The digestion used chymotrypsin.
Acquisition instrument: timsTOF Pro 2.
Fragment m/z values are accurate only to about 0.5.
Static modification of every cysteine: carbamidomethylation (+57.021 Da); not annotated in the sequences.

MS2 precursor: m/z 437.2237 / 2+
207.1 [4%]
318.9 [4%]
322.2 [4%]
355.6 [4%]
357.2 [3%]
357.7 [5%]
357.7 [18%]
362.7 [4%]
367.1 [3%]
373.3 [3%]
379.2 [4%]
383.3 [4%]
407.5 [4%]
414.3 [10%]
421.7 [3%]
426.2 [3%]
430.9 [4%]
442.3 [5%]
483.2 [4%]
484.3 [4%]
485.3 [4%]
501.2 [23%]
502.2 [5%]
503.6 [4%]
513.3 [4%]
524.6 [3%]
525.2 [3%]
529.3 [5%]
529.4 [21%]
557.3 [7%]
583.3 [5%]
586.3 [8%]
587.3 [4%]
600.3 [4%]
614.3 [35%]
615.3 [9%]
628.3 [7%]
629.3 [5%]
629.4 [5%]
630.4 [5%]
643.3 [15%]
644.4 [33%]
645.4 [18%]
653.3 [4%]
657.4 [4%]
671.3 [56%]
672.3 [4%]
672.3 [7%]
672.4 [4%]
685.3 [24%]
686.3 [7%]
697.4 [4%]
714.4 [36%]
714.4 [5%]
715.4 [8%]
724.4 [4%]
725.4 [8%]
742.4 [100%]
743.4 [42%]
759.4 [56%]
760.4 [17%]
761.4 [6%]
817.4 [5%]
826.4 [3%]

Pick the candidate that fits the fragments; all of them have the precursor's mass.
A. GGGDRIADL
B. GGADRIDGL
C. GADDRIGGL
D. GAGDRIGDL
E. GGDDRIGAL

E
Count of matched b and y ions: 4 for A, 3 for B, 5 for C, 2 for D and 9 for E.

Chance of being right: 99%
Annotation:
ion	m/z
b8	742.4
b7	671.3
y7	759.4
b8 isotope	743.4
b6	614.3
y6	644.4
b5	501.2
y5	529.4
y6 isotope	645.4
y7 isotope	760.4
a7	643.3
b6 isotope	615.3
a6	586.3
b8-NH3	725.4
b5 isotope	502.2
a8	714.4
b5-H2O	483.2
b7-H2O	653.3
b8-H2O	724.4
b7 isotope	672.3
y4	373.3